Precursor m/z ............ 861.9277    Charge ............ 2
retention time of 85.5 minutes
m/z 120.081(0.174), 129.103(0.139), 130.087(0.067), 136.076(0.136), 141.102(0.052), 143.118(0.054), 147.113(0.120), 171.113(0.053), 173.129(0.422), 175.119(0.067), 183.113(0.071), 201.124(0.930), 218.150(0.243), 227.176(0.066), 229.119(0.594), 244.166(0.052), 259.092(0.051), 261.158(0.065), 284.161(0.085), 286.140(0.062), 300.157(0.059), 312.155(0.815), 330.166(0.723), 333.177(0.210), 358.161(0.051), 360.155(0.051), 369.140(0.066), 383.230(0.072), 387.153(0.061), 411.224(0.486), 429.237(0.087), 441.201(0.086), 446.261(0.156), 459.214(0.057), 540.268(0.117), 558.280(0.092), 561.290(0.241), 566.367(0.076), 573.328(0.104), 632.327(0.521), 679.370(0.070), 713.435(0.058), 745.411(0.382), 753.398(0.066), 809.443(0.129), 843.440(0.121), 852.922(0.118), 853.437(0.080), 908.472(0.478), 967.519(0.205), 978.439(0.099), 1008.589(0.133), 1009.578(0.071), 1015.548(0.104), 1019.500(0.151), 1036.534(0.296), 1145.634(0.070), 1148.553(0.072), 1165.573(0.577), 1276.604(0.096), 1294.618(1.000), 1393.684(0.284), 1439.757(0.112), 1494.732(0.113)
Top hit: DLTVEEQYIADLDAK
Estimated confidence: secure
Other candidates: none
PTMs: none
Elemental formula: C75H119N17O29
Calculated monoisotopic mass: 1721.8360 Da
Precursor error: +2.8 ppm
Share of listed intensity explained: 77%
Bond coverage: 13 of 14
Source protein: ATP-citrate synthase (WBGene00276589, A0A2A6B4Z6)
Protein's organism: Pristionchus pacificus
Observed mass: 1721.841 Da
Order not shown by the fragments: D1-L2
Fragment assignments: 147.11 y1, 218.15 y2, 333.18 y3, 446.26 y4, 561.29 y5, 632.33 y6, 745.41 y7, 908.47 y8, 1036.53 y9, 1165.57 y10, 1294.62 y11, 1393.68 y12, 1494.73 y13, 229.12 b2, 330.17 b3, 429.24 b4, 558.28 b5, 978.44 b8, 129.10 y1-H2O, 130.09 y1-NH3, 1019.50 y9-NH3, 1148.55 y10-NH3, 1276.60 y11-H2O, 312.16 b3-H2O, 411.22 b4-H2O, 540.27 b5-H2O, 201.12 a2, 852.92 precursor-H2O(2+), 259.09 int(EE), 300.16 int(IAD), 358.16 int(VEE), 369.14 int(EEQ-H2O), 387.15 int(EEQ), 136.08 immonium Y

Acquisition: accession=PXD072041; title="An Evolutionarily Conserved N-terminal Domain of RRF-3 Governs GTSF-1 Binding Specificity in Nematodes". The study covers Caenorhabditis briggsae and Pristionchus pacificus. Experimental condition: material: whole animals (gravid adults); genotype: wild type; treatment: IgG control (rabbit IgG); time: adult; extract: immunoprecipitation. Digested with trypsin. Run on Q Exactive Plus, fragmented with HCD.